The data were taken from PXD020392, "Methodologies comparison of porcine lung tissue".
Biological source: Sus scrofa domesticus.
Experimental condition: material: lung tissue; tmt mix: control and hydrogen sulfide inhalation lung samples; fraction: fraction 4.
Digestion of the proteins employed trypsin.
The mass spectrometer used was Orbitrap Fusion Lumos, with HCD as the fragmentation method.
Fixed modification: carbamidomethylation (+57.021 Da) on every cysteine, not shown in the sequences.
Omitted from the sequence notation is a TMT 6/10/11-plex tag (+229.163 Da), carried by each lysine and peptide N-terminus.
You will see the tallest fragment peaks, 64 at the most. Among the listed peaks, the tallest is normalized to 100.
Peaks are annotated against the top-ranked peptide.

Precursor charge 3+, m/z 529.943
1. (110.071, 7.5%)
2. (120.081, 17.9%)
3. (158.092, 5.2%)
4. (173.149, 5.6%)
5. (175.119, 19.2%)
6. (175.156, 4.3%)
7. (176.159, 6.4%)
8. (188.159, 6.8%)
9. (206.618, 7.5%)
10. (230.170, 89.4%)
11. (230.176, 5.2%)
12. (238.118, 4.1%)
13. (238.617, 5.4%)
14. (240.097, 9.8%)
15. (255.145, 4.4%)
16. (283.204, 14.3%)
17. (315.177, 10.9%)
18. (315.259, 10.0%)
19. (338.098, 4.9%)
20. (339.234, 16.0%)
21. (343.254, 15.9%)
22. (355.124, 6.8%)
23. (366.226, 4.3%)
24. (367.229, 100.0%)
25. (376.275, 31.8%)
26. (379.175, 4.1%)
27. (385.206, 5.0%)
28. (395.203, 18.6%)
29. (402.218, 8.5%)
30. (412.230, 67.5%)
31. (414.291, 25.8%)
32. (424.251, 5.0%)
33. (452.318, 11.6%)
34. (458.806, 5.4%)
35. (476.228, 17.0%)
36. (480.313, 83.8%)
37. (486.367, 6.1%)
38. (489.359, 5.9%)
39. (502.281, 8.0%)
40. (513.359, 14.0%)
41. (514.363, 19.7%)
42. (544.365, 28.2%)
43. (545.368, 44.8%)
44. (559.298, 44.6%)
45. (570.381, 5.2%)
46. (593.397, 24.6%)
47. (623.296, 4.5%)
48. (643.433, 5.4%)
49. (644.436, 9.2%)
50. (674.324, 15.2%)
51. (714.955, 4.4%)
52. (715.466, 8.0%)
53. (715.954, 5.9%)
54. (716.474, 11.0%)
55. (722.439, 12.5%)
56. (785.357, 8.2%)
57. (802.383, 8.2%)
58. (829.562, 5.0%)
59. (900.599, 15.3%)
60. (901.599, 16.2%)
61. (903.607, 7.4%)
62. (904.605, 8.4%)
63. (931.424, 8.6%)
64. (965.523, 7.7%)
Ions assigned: [(175.119, "y1+ +R"), (379.175, "y3+ +GM(+15.99)"), (476.228, "y4+ +P"), (238.617, "y4++"), (623.296, "y5+ +F"), (367.229, "b1+ +H"), (480.313, "b2+ +L"), (593.397, "b3+ +I"), (722.439, "b4+ +E"), (965.523, "b6+ +QD"), (158.092, "y1-NH3+"), (315.177, "y3-CH4SO+"), (412.230, "y4-CH4SO+"), (206.618, "y4-CH4SO++"), (559.298, "y5-CH4SO+"), (674.324, "y6-CH4SO+"), (802.383, "y7-CH4SO+"), (931.424, "y8-CH4SO+"), (339.234, "a1+"), (452.318, "a2+"), (110.071, "immonium H"), (120.081, "immonium F"), (230.170, "intact tag")]
Proposed peptide: HLIEQDFPGM(+15.99)R
P(correct): 99%
Chemical formula: C67[13C]4H111N18[15N]O20S
Monoisotopic mass: 1586.8078 Da
Intensity explained: 57%
Neutral mass: 1586.807 Da
Residues the ladder does not order: Q5-D6, G9-M10